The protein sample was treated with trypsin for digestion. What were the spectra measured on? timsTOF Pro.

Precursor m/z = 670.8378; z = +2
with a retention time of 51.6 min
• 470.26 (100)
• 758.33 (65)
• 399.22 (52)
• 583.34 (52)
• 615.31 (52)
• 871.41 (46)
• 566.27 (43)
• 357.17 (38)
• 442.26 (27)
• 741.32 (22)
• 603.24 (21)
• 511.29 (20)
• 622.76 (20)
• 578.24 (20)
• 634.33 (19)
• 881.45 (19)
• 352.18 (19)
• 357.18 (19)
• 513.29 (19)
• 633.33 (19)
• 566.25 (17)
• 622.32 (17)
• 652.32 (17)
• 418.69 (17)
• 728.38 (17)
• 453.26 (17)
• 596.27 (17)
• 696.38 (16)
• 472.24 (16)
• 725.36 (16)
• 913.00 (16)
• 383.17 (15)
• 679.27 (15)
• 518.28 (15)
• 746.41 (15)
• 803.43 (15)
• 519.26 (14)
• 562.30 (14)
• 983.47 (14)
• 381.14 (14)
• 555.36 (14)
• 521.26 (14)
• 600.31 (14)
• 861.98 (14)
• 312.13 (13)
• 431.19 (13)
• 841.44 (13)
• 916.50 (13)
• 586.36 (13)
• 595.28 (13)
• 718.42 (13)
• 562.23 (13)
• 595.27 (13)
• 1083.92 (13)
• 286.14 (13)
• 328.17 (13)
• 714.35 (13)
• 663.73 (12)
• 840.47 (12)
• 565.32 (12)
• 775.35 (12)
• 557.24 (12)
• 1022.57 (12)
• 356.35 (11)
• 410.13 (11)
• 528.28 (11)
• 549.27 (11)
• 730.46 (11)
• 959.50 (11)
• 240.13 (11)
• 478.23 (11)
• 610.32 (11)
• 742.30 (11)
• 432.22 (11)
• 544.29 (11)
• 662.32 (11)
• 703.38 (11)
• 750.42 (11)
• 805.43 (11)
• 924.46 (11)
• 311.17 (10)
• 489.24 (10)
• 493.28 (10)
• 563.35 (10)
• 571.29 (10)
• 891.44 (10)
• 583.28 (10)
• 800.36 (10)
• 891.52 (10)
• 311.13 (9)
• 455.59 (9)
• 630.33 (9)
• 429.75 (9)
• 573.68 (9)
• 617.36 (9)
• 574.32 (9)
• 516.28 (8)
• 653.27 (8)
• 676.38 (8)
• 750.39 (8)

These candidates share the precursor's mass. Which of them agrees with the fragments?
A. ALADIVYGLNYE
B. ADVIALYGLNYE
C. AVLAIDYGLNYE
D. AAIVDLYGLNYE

ADVIALYGLNYE, candidate B.

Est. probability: 99%
Annotation:
- b3, 286.14
- y2, 311.13
- b4, 399.22
- a5, 442.26
- b5, 470.26
- b6-H2O, 565.32
- y5-NH3, 578.24
- b6, 583.34
- y5, 595.27
- parent-NH3 2+, 662.32
- b7-H2O, 728.38
- b7, 746.41
- y6, 758.33
- b8, 803.43
- y7, 871.41
- b9, 916.50
- y8-H2O, 924.46